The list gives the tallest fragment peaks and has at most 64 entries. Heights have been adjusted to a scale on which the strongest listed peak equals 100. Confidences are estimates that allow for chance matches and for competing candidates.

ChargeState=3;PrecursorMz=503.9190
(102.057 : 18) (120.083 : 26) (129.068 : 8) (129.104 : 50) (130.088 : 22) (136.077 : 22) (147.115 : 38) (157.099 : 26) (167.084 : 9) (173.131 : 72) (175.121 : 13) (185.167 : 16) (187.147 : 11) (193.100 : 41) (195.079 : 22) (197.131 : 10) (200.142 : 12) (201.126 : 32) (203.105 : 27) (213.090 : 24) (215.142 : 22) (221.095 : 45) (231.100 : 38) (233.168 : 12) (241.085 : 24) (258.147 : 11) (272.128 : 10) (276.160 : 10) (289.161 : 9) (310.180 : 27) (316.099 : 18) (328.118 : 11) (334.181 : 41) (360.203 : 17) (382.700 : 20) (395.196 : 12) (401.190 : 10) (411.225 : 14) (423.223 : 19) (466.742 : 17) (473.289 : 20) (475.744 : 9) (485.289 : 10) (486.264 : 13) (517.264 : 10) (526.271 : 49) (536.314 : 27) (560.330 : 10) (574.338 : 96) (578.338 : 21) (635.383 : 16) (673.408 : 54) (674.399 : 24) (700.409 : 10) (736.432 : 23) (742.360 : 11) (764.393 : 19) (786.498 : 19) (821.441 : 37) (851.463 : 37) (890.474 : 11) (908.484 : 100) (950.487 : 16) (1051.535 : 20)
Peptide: EESLTEFNHIYK - 0.99
Elemental formula: C68H100N16O23; Calculated mass: 1508.7147 Da; Precursor error: +13.5 ppm; Matched intensity: 30%; Bond coverage: 6 of 11; Protein: Arginine--tRNA ligase (argS, A0AAW9K761); Protein positions: 234-245; Organism: Carnobacterium maltaromaticum; Residues the ladder does not order: E1-L4, F7-N8, H9-I10
Ion assignments:
* 147.115 = y1
* 310.180 = y2
* 560.330 = y4
* 821.441 = y6
* 411.225 = y6^2
* 950.487 = y7
* 475.744 = y7^2
* 1051.535 = y8
* 526.271 = y8^2
* 129.104 = y1-18
* 130.088 = y1-17
* 466.742 = y7-18^2
* 517.264 = y8-18^2
* 241.085 = b2-18
* 328.118 = b3-18
* 102.057 = a1
* 231.100 = a2
* 120.083 = imm(F)
* 136.077 = imm(Y)
Probable co-eluting peptide: GYLVTIANR (2+, m/z 503.80): y1 175.121, b2 221.095, b3 334.181, y3 360.203, y4 473.289, y5 574.338, y6 673.408, y7 786.498

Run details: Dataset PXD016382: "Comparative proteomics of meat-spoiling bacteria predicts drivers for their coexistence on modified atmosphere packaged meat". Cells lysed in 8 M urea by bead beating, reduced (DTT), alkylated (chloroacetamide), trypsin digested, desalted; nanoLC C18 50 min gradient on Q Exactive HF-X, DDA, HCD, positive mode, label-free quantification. Sample details: material: bacterial cells; medium: meat simulation medium; time: exponential growth phase. The proteins underwent trypsin digestion. For these measurements the instrument was Q Exactive HF-X and fragmentation was done by HCD.